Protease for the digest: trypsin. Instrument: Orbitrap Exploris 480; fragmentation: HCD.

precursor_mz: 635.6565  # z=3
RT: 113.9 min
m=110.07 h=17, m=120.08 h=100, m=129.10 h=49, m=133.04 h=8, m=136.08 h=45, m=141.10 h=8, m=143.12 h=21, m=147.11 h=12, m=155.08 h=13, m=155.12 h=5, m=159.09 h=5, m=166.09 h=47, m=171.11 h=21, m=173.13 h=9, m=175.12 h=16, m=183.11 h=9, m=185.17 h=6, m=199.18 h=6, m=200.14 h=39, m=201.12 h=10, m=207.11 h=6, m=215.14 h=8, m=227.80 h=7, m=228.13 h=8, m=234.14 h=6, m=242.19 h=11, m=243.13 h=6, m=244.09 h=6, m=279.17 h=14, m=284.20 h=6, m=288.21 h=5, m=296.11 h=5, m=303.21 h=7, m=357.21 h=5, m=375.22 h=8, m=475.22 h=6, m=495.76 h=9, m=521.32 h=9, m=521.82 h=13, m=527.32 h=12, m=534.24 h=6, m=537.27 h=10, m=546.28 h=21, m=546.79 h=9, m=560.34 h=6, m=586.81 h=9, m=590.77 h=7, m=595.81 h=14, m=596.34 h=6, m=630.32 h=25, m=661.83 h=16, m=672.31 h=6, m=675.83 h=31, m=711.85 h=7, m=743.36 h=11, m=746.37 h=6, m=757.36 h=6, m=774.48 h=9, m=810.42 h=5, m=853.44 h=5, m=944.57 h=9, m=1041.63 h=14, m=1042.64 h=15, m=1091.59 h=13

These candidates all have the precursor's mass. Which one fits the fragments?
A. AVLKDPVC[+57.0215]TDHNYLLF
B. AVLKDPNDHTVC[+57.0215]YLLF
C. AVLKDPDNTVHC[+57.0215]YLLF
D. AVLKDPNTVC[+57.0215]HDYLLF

B: AVLKDPNDHTVC[+57.0215]YLLF.

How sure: confident
Explained peaks: {"immonium H": 110.07, "immonium F": 120.08, "immonium C(cam)": 133.04, "immonium Y": 136.08, "a2": 143.12, "y1": 166.09, "b2": 171.11, "int. TV-CO": 173.13, "int. TV-H2O": 183.11, "int. TV": 201.12, "int. LK": 242.19, "y2": 279.17, "b3": 284.20, "int. LKD": 357.21, "b9 2+": 495.76, "b5": 527.32, "b10-H2O 2+": 537.27, "b10 2+": 546.28, "b11-H2O 2+": 586.81, "b11 2+": 595.81, "b12 2+": 675.83, "b13 2+": 757.36, "b8": 853.44}